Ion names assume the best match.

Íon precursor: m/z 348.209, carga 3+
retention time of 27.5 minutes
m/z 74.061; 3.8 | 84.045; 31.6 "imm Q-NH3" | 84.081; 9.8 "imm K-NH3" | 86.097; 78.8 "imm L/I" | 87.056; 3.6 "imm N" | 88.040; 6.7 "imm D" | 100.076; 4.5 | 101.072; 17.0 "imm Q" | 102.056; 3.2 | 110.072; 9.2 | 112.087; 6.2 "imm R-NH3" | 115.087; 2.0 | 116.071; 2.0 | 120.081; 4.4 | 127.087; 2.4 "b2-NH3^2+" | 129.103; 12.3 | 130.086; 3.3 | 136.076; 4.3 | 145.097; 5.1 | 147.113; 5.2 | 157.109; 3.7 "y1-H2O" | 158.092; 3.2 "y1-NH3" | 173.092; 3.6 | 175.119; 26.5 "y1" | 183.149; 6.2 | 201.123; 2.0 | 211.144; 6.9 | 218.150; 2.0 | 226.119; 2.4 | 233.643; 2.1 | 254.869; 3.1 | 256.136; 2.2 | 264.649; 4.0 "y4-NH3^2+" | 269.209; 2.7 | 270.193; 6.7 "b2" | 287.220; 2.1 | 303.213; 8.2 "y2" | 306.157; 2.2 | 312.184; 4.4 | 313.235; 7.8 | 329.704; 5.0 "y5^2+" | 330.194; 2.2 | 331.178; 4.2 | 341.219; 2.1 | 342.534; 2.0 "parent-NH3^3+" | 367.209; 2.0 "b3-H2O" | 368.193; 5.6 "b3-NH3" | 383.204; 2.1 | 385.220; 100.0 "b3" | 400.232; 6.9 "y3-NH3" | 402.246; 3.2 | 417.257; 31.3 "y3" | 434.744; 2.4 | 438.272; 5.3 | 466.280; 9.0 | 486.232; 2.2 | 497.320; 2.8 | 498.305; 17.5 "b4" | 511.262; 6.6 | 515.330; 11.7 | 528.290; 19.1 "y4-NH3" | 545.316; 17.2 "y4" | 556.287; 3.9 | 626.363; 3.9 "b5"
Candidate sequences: {"RLDIQNKR": "99%"}
PTMs: none; Formula: C43H79N17O13; Theoretical neutral mass: 1041.6043 Da; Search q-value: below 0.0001; Protein: Transcriptional regulator protein Pur-beta (Purb, O35295); Residues: 50-57; Organism: Mus musculus; Residues whose order the peaks leave open: R1-L2

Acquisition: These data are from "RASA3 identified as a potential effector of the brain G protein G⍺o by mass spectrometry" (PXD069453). Taxonomy: Mus musculus. Sample conditions: material: whole brain lysate immunoprecipitate; treatment: control IgG IP; extract: gel plug in-gel tryptic digest. The proteins were cleaved with trypsin. Acquisition instrument: Q Exactive Plus.